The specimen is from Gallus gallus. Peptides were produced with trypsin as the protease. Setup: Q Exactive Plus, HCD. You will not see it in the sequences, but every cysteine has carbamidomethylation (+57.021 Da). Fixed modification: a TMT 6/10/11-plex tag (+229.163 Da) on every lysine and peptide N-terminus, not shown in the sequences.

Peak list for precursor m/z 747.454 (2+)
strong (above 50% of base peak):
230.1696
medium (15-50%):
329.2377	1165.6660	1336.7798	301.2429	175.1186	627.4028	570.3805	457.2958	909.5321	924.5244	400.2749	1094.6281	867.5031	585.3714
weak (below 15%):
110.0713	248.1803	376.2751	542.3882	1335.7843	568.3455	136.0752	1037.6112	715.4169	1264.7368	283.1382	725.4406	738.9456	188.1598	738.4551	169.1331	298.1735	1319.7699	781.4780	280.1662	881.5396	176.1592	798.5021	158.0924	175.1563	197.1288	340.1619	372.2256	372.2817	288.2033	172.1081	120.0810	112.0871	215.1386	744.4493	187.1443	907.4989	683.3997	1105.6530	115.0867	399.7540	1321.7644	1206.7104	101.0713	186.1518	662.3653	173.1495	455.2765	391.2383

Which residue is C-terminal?
It is arginine (R).

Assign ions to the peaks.
imm Q 101.0713, imm R-17 112.0871, y(1)-17 158.0924, internal PV-28 169.1331, y(1) 175.1186, internal TL-28 187.1443, internal PV 197.1288, internal TL 215.1386, intact tag 230.1696, internal PVT-18 280.1662, internal PGQ 283.1382, y(2) 288.2033, internal PVT 298.1735, a(1) 301.2429, b(1) 329.2377, internal GPGQ 340.1619, y(3)-17 372.2256, a(2) 372.2817, b(2) 400.2749, b(3) 457.2958, a(4) 542.3882, y(5)-17 568.3455, b(4) 570.3805, y(5) 585.3714, b(5) 627.4028, precursor-17^2+ 738.9456, b(7) 781.4780, y(8) 867.5031, a(8) 881.5396, y(9)-17 907.4989, b(8) 909.5321, y(9) 924.5244, y(10) 1037.6112, y(11) 1094.6281, b(10) 1105.6530, y(12) 1165.6660, b(11) 1206.7104

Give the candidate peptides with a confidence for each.
1. VAGLGPGQPVTLR (confidence 0.99)

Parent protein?
Acyl-CoA thioesterase 6 (ACOT6, A0A8V0ZEV1), residues 43 to 55.

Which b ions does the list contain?
b1, b2, b3, b4, b5, b7, b8, b10 and b11.